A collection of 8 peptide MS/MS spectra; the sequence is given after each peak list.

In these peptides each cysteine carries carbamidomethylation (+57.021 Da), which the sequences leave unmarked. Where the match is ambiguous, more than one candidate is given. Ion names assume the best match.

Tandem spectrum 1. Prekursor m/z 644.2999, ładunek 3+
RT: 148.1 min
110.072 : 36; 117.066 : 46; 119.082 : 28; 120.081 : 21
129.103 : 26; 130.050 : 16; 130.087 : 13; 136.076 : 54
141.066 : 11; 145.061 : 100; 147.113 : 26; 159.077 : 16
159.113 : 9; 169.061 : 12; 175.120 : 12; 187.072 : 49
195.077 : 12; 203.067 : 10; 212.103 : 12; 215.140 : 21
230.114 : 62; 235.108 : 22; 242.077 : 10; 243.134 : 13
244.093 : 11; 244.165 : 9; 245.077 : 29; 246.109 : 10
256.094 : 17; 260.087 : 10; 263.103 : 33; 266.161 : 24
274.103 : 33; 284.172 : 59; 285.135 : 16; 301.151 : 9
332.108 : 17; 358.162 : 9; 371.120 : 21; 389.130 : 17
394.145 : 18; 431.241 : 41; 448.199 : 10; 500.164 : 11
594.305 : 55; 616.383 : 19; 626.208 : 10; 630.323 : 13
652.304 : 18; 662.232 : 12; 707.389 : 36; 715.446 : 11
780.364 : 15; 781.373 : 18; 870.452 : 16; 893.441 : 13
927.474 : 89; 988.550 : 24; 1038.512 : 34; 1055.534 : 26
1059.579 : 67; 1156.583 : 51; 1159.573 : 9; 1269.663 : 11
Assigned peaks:
110.072: immonium H
117.066: a2
120.081: immonium F
129.103: y1-H2O
130.087: y1-NH3
136.076: immonium Y
145.061: b2
147.113: y1
159.077: GE-CO internal
169.061: GE-H2O internal
187.072: GE internal
203.067: SD internal
212.103: TQ-H2O internal
215.140: LT internal
230.114: TQ internal
242.077: GSD-H2O internal
243.134: EL internal
244.093: GEG internal
245.077: DE internal
246.109: a3
256.094: b3-H2O
260.087: GSD internal
266.161: y2-H2O
274.103: b3
284.172: y2
285.135: FH internal
332.108: SDE internal
358.162: DEL internal
389.130: EGSD internal
431.241: y3
448.199: YFH internal
594.305: y4
662.232: b7
707.389: y5
870.452: y6
927.474: y7
1038.512: y8-NH3
1055.534: y8
1156.583: y9
1269.663: y10
ID: SGEGSDELTQGYIYFHK, probability 0.99

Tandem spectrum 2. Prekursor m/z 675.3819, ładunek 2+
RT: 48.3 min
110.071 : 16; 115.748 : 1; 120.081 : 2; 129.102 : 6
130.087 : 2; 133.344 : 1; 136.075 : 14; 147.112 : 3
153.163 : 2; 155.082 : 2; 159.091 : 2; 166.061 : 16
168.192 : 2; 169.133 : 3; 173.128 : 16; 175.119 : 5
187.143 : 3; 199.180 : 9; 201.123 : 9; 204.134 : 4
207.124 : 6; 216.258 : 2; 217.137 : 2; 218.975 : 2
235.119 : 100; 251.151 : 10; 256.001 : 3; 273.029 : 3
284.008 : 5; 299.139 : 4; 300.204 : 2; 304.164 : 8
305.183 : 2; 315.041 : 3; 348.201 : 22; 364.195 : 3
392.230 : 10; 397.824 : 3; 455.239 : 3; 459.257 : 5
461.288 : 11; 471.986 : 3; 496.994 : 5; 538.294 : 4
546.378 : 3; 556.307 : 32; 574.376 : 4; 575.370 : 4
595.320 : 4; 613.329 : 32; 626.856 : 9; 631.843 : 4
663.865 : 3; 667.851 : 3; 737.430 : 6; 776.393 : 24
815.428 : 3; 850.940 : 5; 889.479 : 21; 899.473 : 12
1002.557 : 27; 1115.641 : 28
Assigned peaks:
110.071: immonium H
129.102: y1-H2O
130.087: y1-NH3
136.075: immonium Y
147.112: y1
155.082: GP internal
204.134: y2
207.124: a2
235.119: b2
251.151: HL internal
305.183: y3
348.201: b3
459.257: y5
461.288: b4
538.294: y6-H2O
546.378: a5
556.307: y6
574.376: b5
595.320: y7-H2O
613.329: y7
626.856: y12²⁺
737.430: b6
776.393: y8
889.479: y9
1002.557: y10
1115.641: y11
ID: PHLLLYGPPGTGK, probability 0.99

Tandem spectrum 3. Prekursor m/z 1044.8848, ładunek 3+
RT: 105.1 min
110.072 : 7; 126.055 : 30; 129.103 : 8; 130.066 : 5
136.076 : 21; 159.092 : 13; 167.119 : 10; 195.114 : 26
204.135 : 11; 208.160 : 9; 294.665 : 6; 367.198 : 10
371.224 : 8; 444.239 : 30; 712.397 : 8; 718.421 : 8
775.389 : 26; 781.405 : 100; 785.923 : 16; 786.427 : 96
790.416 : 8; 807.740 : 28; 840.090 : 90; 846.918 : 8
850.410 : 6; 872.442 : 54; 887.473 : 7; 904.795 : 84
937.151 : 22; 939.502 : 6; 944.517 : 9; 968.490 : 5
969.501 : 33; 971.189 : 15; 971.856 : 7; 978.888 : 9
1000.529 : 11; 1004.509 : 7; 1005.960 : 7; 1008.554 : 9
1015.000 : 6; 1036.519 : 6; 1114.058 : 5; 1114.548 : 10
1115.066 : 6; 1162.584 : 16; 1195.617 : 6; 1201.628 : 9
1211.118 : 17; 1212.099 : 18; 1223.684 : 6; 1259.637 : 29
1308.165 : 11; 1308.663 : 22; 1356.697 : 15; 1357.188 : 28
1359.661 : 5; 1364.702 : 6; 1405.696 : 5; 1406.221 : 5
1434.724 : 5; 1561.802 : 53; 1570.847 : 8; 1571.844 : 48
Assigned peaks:
294.665: y4²⁺
444.239: y7²⁺
887.473: y7
937.151: y27³⁺
969.501: y28³⁺
1015.000: y19²⁺
1114.058: y21²⁺
1162.584: y22²⁺
1211.118: y23²⁺
1259.637: y24²⁺
1308.165: y25²⁺
1308.663: y25²⁺ M+1
1356.697: y26²⁺
1357.188: y26²⁺ M+1
ID: LLPPPPPPPPTPATPTSSASNLDLGEQRER, probability 0.90

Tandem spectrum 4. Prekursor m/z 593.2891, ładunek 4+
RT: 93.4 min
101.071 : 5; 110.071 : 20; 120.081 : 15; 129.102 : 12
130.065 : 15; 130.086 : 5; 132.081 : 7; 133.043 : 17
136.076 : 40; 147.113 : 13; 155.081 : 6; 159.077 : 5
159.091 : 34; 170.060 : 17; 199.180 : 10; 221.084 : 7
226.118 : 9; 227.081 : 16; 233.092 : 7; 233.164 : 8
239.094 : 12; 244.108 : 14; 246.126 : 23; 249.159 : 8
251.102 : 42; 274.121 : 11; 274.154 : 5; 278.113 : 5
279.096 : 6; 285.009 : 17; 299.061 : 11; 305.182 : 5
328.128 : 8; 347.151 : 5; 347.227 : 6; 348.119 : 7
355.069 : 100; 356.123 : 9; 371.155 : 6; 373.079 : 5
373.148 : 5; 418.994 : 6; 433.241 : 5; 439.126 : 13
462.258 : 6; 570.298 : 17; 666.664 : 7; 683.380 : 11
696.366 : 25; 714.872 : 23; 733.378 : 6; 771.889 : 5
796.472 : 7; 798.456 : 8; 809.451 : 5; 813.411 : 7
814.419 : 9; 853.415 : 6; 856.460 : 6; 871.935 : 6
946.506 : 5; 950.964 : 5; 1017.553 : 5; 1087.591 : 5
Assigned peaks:
101.071: immonium Q
110.071: immonium H
120.081: immonium F
129.102: y1-H2O
130.086: y1-NH3
136.076: immonium Y
147.113: y1
159.091: immonium W
244.108: b2
305.182: y3
371.155: PGTN[Deamidated] internal
373.148: b3
433.241: y4
570.298: y5
666.664: y18³⁺
683.380: y6
796.472: y7
814.419: y14²⁺
871.935: y15²⁺
950.964: y17²⁺
1087.591: y9
ID: WGEPGTN[Deamidated]GQHAFYQLIHQGTK, probability 0.98

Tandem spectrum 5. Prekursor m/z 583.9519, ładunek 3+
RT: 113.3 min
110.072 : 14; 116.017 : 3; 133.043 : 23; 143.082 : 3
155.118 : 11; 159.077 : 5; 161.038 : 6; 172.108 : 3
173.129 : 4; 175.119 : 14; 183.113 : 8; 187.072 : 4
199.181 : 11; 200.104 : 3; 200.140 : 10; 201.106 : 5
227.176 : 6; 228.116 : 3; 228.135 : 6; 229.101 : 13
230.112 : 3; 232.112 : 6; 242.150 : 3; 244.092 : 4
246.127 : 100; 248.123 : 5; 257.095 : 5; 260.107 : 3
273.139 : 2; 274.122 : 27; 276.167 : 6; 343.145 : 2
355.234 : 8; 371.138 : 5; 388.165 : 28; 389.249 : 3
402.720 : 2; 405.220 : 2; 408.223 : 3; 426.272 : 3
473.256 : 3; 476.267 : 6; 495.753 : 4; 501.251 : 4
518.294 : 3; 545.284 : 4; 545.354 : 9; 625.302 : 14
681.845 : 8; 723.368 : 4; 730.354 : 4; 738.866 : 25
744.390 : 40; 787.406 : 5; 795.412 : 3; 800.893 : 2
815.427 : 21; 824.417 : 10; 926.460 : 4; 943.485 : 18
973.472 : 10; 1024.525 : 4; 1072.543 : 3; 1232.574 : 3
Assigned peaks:
133.043: a1
159.077: GE-CO internal
175.119: y1
187.072: GE internal
200.140: LN-CO internal
228.135: LN internal
232.112: CV-CO internal
246.127: a2
260.107: CV internal
274.122: b2
276.167: y2
371.138: b3-NH3
388.165: b3
389.249: y3
402.720: y7²⁺
473.256: a4
495.753: y9²⁺
501.251: b4
545.284: y10²⁺
545.354: y4
625.302: y11²⁺
681.845: y12²⁺
730.354: y13-NH3²⁺
738.866: y13²⁺
787.406: y7-NH3
795.412: y14²⁺
973.472: y9-NH3
1072.543: y10-NH3
1232.574: y11-NH3
ID: CLNICVGESGDRLTR, probability 0.99

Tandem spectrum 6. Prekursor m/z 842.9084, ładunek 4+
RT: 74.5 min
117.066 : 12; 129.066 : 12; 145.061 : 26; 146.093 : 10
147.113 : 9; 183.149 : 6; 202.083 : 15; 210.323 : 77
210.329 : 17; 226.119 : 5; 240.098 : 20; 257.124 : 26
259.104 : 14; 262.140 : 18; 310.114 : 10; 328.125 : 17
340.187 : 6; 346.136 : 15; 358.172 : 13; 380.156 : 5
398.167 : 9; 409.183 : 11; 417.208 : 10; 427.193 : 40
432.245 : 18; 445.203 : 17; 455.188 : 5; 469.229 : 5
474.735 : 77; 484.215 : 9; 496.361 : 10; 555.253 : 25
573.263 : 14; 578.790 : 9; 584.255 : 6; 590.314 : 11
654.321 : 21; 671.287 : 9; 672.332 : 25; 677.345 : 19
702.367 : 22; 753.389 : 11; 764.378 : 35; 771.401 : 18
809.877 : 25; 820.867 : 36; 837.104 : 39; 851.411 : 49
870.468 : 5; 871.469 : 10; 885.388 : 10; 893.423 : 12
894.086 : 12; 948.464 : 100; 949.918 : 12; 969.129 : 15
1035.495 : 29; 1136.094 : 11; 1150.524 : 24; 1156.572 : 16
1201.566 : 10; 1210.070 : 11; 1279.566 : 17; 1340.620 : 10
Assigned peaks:
147.113: y1
202.083: SGG internal
259.104: SGGG internal
262.140: y2
340.187: EPL internal
417.208: y9-H2O²⁺
432.245: y4
469.229: EPLE internal
474.735: y10²⁺
584.255: PLEED internal
590.314: y6
671.287: PLEEDS internal
677.345: y7
764.378: y8
809.877: y16²⁺
851.411: y9
948.464: y10
1035.495: y11
1150.524: y12
1279.566: y13
ID: [Gln->pyro-Glu]-QPMRSGGGSVGAVVVKQEPLEEDSPSSSSAGLDK, probability 0.90

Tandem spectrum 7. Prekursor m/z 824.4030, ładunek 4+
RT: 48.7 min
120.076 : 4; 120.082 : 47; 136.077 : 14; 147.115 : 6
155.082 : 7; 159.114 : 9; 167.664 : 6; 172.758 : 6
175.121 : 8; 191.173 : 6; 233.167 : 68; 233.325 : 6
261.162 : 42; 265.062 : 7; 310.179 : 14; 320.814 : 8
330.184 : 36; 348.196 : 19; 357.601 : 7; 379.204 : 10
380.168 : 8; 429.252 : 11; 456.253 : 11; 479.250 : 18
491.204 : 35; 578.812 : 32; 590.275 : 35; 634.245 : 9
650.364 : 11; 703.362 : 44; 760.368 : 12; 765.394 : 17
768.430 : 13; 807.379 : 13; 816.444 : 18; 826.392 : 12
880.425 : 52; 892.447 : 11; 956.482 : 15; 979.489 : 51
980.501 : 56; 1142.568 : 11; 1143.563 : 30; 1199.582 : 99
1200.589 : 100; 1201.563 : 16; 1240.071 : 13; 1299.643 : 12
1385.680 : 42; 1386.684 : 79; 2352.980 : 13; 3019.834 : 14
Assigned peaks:
120.082: immonium F
136.077: immonium Y
175.121: y1
330.184: FIS-H2O internal
348.196: FIS internal
650.364: y5
765.394: y6
880.425: y7
979.489: y8
980.501: y8 M+1
1142.568: y9
1199.582: y10
1200.589: y10 M+1
1385.680: y12
ID: [Carbamyl]-FYTAMSRPGRGEPRFISVGYVDDTQFVR, probability 0.90

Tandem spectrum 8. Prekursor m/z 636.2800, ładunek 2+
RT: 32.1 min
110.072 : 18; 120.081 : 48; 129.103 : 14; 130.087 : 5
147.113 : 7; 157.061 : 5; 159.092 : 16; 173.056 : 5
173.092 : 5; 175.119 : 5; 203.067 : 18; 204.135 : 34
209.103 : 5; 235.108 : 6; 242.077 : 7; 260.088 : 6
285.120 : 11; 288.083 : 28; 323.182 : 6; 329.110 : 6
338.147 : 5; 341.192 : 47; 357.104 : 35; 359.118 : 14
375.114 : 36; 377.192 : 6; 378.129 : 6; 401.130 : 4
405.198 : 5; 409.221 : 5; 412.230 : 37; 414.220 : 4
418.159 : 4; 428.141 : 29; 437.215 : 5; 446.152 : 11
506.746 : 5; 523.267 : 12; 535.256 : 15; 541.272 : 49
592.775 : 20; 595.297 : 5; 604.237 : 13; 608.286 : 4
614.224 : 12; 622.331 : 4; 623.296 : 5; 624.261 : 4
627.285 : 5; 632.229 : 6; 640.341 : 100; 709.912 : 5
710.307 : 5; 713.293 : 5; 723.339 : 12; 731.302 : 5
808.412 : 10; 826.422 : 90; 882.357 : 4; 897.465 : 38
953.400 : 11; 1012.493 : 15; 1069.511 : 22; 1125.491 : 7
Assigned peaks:
110.072: immonium H
129.103: y1-H2O
130.087: y1-NH3
147.113: y1
159.092: immonium W
173.056: N[Deamidated]G internal
203.067: b2
204.135: y2
209.103: AH internal
242.077: b3-H2O
260.088: b3
288.083: N[Deamidated]GD internal
323.182: y3-H2O
338.147: EAH internal
341.192: y3
357.104: b4-H2O
359.118: N[Deamidated]GDA internal
375.114: b4
405.198: y7-NH3²⁺
412.230: y4
418.159: a5
428.141: b5-H2O
437.215: VEAH internal
446.152: b5
506.746: y9²⁺
523.267: y5-H2O
535.256: y10²⁺
541.272: y5
592.775: y11²⁺
604.237: a6
614.224: b6-H2O
622.331: y6-H2O
627.285: precursor-H2O²⁺
632.229: b6
640.341: y6
713.293: b7-H2O
731.302: b7
808.412: y7-H2O
826.422: y7
897.465: y8
1012.493: y9
1069.511: y10
ID: SN[Deamidated]GDAWVEAHGK, probability 0.90

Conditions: Taxon: Homo sapiens. Tandem mass spectra were obtained by HCD.